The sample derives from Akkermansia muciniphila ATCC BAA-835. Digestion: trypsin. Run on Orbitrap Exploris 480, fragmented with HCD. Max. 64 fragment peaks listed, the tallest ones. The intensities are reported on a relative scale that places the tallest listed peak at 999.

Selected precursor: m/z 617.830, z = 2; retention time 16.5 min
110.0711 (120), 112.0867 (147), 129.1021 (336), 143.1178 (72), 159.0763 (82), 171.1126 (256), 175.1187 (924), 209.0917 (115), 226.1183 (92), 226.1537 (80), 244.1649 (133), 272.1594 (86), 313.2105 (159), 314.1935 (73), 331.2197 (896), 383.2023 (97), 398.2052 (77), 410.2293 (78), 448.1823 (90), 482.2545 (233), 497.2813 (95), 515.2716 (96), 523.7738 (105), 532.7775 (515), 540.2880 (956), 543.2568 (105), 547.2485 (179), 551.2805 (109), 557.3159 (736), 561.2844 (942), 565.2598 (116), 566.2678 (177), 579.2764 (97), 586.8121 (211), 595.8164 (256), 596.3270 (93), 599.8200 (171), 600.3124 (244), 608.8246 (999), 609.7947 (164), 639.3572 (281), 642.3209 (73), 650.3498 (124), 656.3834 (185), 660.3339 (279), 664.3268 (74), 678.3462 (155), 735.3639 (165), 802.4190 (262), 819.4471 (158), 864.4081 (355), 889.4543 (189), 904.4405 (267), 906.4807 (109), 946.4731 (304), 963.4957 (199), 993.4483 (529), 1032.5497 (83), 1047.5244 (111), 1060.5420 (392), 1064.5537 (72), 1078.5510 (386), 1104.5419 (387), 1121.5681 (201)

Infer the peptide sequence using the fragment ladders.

Precursor m/z 617.830 at 2+ works out to 1233.645 Da neutral mass.

Stepping through the y ions from the C-terminus, beginning from water plus a proton (19.018):
y1 175.1187: +156.1009 = R
y2 331.2197: +156.1010 = R
y4 557.3159: +226.0962 = maybe E + P; order not shown
y5 656.3834: +99.0675 = V
y6 819.4471: +163.0637 = Y
y7 906.4807: +87.0336 = S
y8 963.4957: +57.0150 = G
y9 1064.5537: +101.0580 = T
y10 1121.5681: +57.0144 = G
Subtract the last y ion from the whole peptide (MH+): 113.08 = L/I

Reading from the N-terminal end, the b series starts at a proton (1.007):
b2 171.1126: +170.1053 = maybe A + V, or G + L/I; order not shown
b3 272.1594: +101.0468 = T
b? 579.2764: +307.1170 = unidentified residues
b? 678.3462: +99.0698 = V
b? 904.4405: +226.0943 = maybe E + P; order not shown
b? 1060.5420: +156.1015 = R
Beyond the last b ion, up to the whole peptide (MH+, less water): 156.10 = R

That gives LGTGSYV<226.0943>RR; these steps do not settle the rest. Each L may be isoleucine.

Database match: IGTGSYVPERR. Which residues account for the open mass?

Gap 226.0943 -> PE (226.095)
Calculated mass 1233.647 Da; observed 1233.645 Da.

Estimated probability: 99%
Interpreted peaks: 112.0867 (Imm-R-NH3), 143.1178 (a2), 159.0763 (int GT), 171.1126 (b2), 175.1187 (y1), 244.1649 (a3), 272.1594 (b3), 313.2105 (y2-H2O), 314.1935 (y2-NH3), 331.2197 (y2), 383.2023 (int PER), 398.2052 (b5-H2O), 410.2293 (y6++), 482.2545 (y8++), 523.7738 (y9-H2O++), 532.7775 (y9++), 540.2880 (y4-NH3), 551.2805 (a6), 557.3159 (y4), 561.2844 (y10++), 579.2764 (b6), 608.8246 (prec-H2O++), 639.3572 (y5-NH3), 650.3498 (a7), 656.3834 (y5), 660.3339 (b7-H2O), 678.3462 (b7), 802.4190 (y6-NH3), 819.4471 (y6), 889.4543 (y7-NH3), 904.4405 (b9), 906.4807 (y7), 946.4731 (y8-NH3), 963.4957 (y8), 1032.5497 (a10), 1047.5244 (y9-NH3), 1060.5420 (b10), 1064.5537 (y9), 1104.5419 (y10-NH3), 1121.5681 (y10)